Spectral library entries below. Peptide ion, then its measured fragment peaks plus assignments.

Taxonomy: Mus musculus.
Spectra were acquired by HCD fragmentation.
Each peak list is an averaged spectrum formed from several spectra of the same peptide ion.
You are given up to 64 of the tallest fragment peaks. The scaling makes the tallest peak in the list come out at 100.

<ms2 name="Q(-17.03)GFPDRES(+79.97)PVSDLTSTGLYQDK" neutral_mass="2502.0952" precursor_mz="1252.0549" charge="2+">
<peaks>
<peak mz="259.0933" ab="4"/>
<peak mz="262.1397" ab="22" assignment="y2"/>
<peak mz="292.1284" ab="10" assignment="internal YQ"/>
<peak mz="372.1886" ab="19" assignment="y3-H2O"/>
<peak mz="373.1681" ab="21" assignment="y3-NH3"/>
<peak mz="390.1988" ab="20" assignment="y3"/>
<peak mz="407.1553" ab="5" assignment="internal YQD"/>
<peak mz="553.2631" ab="44" assignment="y4"/>
<peak mz="666.3458" ab="5" assignment="y5"/>
<peak mz="684.3090" ab="9" assignment="b6"/>
<peak mz="723.3671" ab="26" assignment="y6"/>
<peak mz="749.2881" ab="10"/>
<peak mz="785.3539" ab="4" assignment="a7"/>
<peak mz="813.3510" ab="19" assignment="b7"/>
<peak mz="824.4160" ab="14" assignment="y7"/>
<peak mz="864.3748" ab="4"/>
<peak mz="882.3748" ab="98" assignment="b8-H3PO4"/>
<peak mz="901.3932" ab="4" assignment="y16-H2O++"/>
<peak mz="911.4472" ab="26" assignment="y8"/>
<peak mz="980.3572" ab="4" assignment="b8"/>
<peak mz="988.9612" ab="9"/>
<peak mz="995.4832" ab="4"/>
<peak mz="1012.4819" ab="19" assignment="y9"/>
<peak mz="1013.4979" ab="10" assignment="y9 isotope"/>
<peak mz="1078.4935" ab="10" assignment="b10-H3PO4"/>
<peak mz="1097.5090" ab="8"/>
<peak mz="1125.5823" ab="19" assignment="y10"/>
<peak mz="1176.4795" ab="24" assignment="b10"/>
<peak mz="1194.0571" ab="5"/>
<peak mz="1194.5549" ab="18"/>
<peak mz="1203.0726" ab="100" assignment="p-H3PO4++"/>
<peak mz="1212.0715" ab="12"/>
<peak mz="1212.5759" ab="24"/>
<peak mz="1221.4680" ab="25"/>
<peak mz="1222.4362" ab="18"/>
<peak mz="1243.5601" ab="17"/>
<peak mz="1245.4921" ab="10" assignment="b11-H2O"/>
<peak mz="1280.5581" ab="21" assignment="b12-H3PO4"/>
<peak mz="1298.5684" ab="5"/>
<peak mz="1327.6272" ab="16" assignment="y12"/>
<peak mz="1350.4888" ab="5"/>
<peak mz="1351.4695" ab="4"/>
<peak mz="1378.5334" ab="21" assignment="b12"/>
<peak mz="1393.6382" ab="10" assignment="b13-H3PO4"/>
<peak mz="1461.5490" ab="4"/>
<peak mz="1479.5590" ab="11"/>
<peak mz="1491.6180" ab="5" assignment="b13"/>
<peak mz="1492.6284" ab="5" assignment="b13 isotope"/>
<peak mz="1495.7075" ab="5"/>
<peak mz="1523.7563" ab="40" assignment="y14"/>
<peak mz="1550.6066" ab="4"/>
<peak mz="1574.6512" ab="10" assignment="b14-H2O"/>
<peak mz="1575.6494" ab="13" assignment="b14-NH3"/>
<peak mz="1682.7537" ab="5" assignment="b16-H3PO4"/>
<peak mz="1739.7966" ab="5" assignment="b17-H3PO4"/>
<peak mz="1819.7522" ab="9"/>
<peak mz="1852.8562" ab="10" assignment="b18-H3PO4"/>
<peak mz="1853.8873" ab="5" assignment="b18-H3PO4 isotope"/>
<peak mz="1950.8947" ab="5"/>
<peak mz="1951.8402" ab="4"/>
<peak mz="2016.9385" ab="4"/>
<peak mz="2017.9032" ab="5"/>
<peak mz="2114.8953" ab="5"/>
<peak mz="2358.0259" ab="4"/>
</peaks>
</ms2>
Reliability: 0.99

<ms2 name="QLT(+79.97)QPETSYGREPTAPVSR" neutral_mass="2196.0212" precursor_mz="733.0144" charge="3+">
<peaks>
<peak mz="152.0577" ab="12"/>
<peak mz="169.1343" ab="3" assignment="internal PV-CO"/>
<peak mz="175.1201" ab="7" assignment="y1"/>
<peak mz="196.1458" ab="4"/>
<peak mz="197.1299" ab="9" assignment="internal PV"/>
<peak mz="199.1089" ab="2" assignment="internal PT"/>
<peak mz="212.1043" ab="9"/>
<peak mz="214.1563" ab="14" assignment="a2"/>
<peak mz="224.1409" ab="3" assignment="b2-H2O"/>
<peak mz="225.1247" ab="6" assignment="b2-NH3"/>
<peak mz="227.0672" ab="2"/>
<peak mz="227.1039" ab="3" assignment="internal PE"/>
<peak mz="242.1514" ab="7" assignment="b2"/>
<peak mz="245.0780" ab="5"/>
<peak mz="262.1044" ab="2"/>
<peak mz="307.1786" ab="4"/>
<peak mz="308.1610" ab="7"/>
<peak mz="325.1889" ab="26" assignment="b3-H3PO4"/>
<peak mz="405.1541" ab="3" assignment="b3-H2O"/>
<peak mz="423.1667" ab="5" assignment="b3"/>
<peak mz="435.2387" ab="8"/>
<peak mz="436.2208" ab="12"/>
<peak mz="453.2487" ab="2" assignment="b4-H3PO4"/>
<peak mz="458.2764" ab="4" assignment="y4"/>
<peak mz="535.2960" ab="3" assignment="y10++"/>
<peak mz="549.6130" ab="3"/>
<peak mz="550.2842" ab="3"/>
<peak mz="586.2956" ab="3"/>
<peak mz="600.2914" ab="3"/>
<peak mz="616.8287" ab="4" assignment="y11++"/>
<peak mz="621.0003" ab="5"/>
<peak mz="621.3245" ab="3"/>
<peak mz="653.6623" ab="5"/>
<peak mz="660.3450" ab="8" assignment="y12++"/>
<peak mz="684.8552" ab="3"/>
<peak mz="688.3511" ab="2"/>
<peak mz="688.6874" ab="3"/>
<peak mz="689.0109" ab="6"/>
<peak mz="689.3471" ab="9"/>
<peak mz="694.3569" ab="25"/>
<peak mz="700.3564" ab="3" assignment="p-H3PO4+++"/>
<peak mz="710.8675" ab="19" assignment="y13++"/>
<peak mz="727.0168" ab="7" assignment="p-H2O+++"/>
<peak mz="727.3414" ab="6" assignment="p-NH3+++"/>
<peak mz="727.4216" ab="6" assignment="y7"/>
<peak mz="766.3799" ab="2" assignment="y14-H2O++"/>
<peak mz="775.3887" ab="6" assignment="y14++"/>
<peak mz="775.8881" ab="7" assignment="y14++ isotope"/>
<peak mz="802.4077" ab="2"/>
<peak mz="805.9056" ab="2"/>
<peak mz="814.9130" ab="6" assignment="y15-H2O++"/>
<peak mz="815.4068" ab="6" assignment="y15-NH3++"/>
<peak mz="818.4241" ab="2"/>
<peak mz="823.9156" ab="100" assignment="y15++"/>
<peak mz="856.4579" ab="2" assignment="y8"/>
<peak mz="858.4144" ab="2"/>
<peak mz="878.9319" ab="3" assignment="y16-H2O++"/>
<peak mz="879.4350" ab="9" assignment="y16-NH3++"/>
<peak mz="887.9478" ab="12" assignment="y16++"/>
<peak mz="920.4296" ab="3"/>
<peak mz="920.9573" ab="3"/>
<peak mz="921.4495" ab="4"/>
<peak mz="929.4645" ab="29" assignment="y17-H3PO4++"/>
<peak mz="986.0070" ab="2" assignment="y18-H3PO4++"/>
</peaks>
</ms2>
Reliability: 0.99